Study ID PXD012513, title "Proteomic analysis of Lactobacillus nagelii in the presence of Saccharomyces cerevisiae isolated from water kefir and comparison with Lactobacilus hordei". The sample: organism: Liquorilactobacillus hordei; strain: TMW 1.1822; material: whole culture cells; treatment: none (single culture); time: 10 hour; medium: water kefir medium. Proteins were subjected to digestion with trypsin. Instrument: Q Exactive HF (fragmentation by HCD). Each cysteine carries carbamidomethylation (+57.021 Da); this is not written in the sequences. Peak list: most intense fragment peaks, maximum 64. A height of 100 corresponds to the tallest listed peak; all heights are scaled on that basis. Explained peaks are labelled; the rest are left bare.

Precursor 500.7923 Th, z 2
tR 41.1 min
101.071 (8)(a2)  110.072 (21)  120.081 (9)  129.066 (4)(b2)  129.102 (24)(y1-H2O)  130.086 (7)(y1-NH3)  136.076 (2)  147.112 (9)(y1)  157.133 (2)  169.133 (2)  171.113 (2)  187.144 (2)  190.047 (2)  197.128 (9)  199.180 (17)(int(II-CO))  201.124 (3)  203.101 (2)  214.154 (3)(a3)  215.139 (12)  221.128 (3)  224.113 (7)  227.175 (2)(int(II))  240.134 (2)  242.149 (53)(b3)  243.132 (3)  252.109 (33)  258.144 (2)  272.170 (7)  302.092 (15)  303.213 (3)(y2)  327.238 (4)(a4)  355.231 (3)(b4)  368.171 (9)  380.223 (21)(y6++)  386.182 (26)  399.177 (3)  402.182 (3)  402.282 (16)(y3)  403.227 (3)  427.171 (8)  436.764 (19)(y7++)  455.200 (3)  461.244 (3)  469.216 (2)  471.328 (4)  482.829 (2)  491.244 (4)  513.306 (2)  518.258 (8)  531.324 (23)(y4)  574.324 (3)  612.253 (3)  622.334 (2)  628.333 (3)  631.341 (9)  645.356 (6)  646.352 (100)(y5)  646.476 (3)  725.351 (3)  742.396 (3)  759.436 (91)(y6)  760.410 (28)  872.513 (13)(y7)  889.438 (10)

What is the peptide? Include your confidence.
{"GAIIDEVRK": "99%"}

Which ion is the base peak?
It is y5 at m/z 646.352: the last 5 residues (DEVRK), charge 1+.

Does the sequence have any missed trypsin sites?
1, located after R8.

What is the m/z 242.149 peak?
For m/z 242.149, the assignment is b3: the first 3 residues (GAI), charge 1+.

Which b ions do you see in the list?
b2, b3 and b4.